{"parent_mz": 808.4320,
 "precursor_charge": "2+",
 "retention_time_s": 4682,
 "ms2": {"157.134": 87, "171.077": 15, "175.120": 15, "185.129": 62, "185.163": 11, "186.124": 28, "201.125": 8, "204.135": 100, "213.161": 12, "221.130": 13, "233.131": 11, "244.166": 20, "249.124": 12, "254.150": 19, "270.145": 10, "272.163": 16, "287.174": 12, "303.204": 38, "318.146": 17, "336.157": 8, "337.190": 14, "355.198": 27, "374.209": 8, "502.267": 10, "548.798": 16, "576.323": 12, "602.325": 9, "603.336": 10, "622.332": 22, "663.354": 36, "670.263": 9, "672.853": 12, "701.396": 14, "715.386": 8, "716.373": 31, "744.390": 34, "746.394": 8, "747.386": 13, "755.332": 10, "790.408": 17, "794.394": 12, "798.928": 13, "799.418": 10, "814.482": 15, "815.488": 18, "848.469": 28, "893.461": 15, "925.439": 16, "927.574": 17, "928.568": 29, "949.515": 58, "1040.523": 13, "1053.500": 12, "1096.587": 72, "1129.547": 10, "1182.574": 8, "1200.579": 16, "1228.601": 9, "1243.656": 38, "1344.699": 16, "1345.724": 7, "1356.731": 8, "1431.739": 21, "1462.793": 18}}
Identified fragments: 204.135 is y2+, 303.204 is y3+, 576.323 is y5+, 663.354 is y6+, 848.469 is y7+, 949.515 is y8+, 1096.587 is y9+, 548.798 is y9++, 1243.656 is y10+, 622.332 is y10++, 1344.699 is y11+, 672.853 is y11++, 1431.739 is y12+, 716.373 is y12++, 185.129 is b2+, 272.163 is b3+, 1200.579 is b10+, 186.124 is y2-H2O+, 254.150 is b3-H2O+, 355.198 is b4-H2O+, 502.267 is b5-H2O+, 1182.574 is b10-H2O+, 157.134 is a2+, 244.166 is a3+, 201.125 is internal LS, 213.161 is internal IV, 221.130 is internal TF-CO, 249.124 is internal TF, 287.174 is internal TK[+57.0215], 318.146 is internal STF-H2O, 336.157 is internal STF
Best candidate: ALSTFFTK[+57.0215]SC[+57.0215]IVGK
Confidence in the match: strong, 90%
Lower-ranked matches: -
Error: +3.4 ppm
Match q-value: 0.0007
Source protein: Transferrin (692564, O97158)
Residues: 172-185
Residues the ladder does not order: A1-L2, G13-K14

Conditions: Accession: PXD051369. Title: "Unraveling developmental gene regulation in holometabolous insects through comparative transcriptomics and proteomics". This one is from Bombyx mori. Recorded for this sample: material: whole animal; time: pupa, day 3 post-pupation; stage: pupa. The peptides come from proteins digested with trypsin. Instrument and fragmentation method: Orbitrap Exploris 480, HCD.